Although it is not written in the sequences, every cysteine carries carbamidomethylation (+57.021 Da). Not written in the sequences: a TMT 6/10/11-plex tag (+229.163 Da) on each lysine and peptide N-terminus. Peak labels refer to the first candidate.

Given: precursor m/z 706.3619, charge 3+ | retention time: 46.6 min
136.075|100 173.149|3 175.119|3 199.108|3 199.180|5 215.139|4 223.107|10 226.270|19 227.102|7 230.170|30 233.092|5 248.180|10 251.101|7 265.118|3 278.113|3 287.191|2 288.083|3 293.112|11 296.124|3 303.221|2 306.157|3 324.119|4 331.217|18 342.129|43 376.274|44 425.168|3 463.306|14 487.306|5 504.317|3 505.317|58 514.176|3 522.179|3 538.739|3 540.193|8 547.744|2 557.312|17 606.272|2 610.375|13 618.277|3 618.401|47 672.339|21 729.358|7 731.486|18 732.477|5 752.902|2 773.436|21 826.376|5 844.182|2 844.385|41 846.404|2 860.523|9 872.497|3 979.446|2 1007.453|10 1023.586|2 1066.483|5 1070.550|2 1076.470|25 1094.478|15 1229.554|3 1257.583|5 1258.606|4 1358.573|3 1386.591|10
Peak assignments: 376.274 -> y(1) +K, 505.317 -> y(2) +E, 618.401 -> y(3) +I, 731.486 -> y(4) +I, 860.523 -> y(5) +E, 1023.586 -> y(6) +Y, 331.217 -> b(1) +T, 557.312 -> b(3) +PE, 672.339 -> b(4) +D, 729.358 -> b(5) +G, 844.385 -> b(6) +D, 1007.453 -> b(7) +Y, 1094.478 -> b(8) +S, 1386.591 -> b(10) +YE, 487.306 -> y(2)-H2O, 826.376 -> b(6)-H2O, 1076.470 -> b(8)-H2O, 303.221 -> a(1), 1066.483 -> a(8), 199.108 -> int. PE-CO, 223.107 -> int. YS-CO, 227.102 -> int. PE, 233.092 -> int. YS-H2O, 251.101 -> int. YS, 265.118 -> int. YE-CO, 288.083 -> int. DGD, 293.112 -> int. YE, 324.119 -> int. PED-H2O, 342.129 -> int. PED, 514.176 -> int. PEDGD, 136.075 -> imm(Y), 230.170 -> cleaved tag
Possible sequences:
1. TPEDGDYSYEIIEK (almost certain)
Mods: only the fixed ones
Calculated mass: 2116.0618 Da
Precursor mass error: +1.0 ppm
Matched intensity: 78%
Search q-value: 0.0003
Source protein: Microtubule-associated protein 1B (MAP1B, P46821)
Protein positions: 1932-1945
Species: Homo sapiens
Precursor neutral mass: 2116.064 Da
Order taken from the database: P2-E3

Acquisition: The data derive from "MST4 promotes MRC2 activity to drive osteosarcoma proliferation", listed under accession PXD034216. The sample derives from Homo sapiens. Sample details: strain: SaOS-2; material: osteosarcoma cells; tmt mix: MST4 overexpression and empty vector control, three replicates each. Proteins were digested with trypsin. For these measurements the instrument was Orbitrap Fusion and fragmentation was done by HCD.